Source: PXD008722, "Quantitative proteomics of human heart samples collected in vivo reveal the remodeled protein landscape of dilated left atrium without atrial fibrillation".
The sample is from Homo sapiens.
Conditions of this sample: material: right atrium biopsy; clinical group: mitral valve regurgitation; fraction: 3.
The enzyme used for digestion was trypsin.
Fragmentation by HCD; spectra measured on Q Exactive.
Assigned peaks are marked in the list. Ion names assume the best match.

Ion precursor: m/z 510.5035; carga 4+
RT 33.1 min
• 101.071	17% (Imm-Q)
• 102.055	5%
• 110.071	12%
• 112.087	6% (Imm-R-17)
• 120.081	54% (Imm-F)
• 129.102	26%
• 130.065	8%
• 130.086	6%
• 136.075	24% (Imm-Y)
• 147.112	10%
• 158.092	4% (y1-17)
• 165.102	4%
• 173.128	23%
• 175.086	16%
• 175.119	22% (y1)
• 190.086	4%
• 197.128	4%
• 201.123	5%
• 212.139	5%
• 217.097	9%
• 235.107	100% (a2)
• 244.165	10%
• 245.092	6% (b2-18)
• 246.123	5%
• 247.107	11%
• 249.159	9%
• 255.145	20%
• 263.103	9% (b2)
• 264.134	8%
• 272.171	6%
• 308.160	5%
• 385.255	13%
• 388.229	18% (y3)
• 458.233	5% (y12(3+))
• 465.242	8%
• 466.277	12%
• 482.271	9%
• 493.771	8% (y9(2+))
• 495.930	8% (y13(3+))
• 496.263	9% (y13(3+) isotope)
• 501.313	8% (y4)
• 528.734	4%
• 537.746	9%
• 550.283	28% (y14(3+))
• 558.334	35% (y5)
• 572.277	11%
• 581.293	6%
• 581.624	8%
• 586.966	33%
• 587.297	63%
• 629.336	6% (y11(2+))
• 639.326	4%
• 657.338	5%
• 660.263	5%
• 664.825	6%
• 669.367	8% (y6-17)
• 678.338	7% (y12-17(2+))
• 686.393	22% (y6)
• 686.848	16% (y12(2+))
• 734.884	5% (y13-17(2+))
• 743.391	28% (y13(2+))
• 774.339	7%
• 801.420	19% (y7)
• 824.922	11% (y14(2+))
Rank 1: DFQYIDRDGKDQGINVR
Reliability: confident, 99%
Not ruled out: none
Chemical formula: C87H135N27O30 | Calculated mass: 2037.9868 Da | Mass error: -0.9 ppm | Bond coverage: 12 of 16 | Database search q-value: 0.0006 | From protein: Epsin-2 (EPN2, O95208) | Precursor neutral mass: 2037.985 Da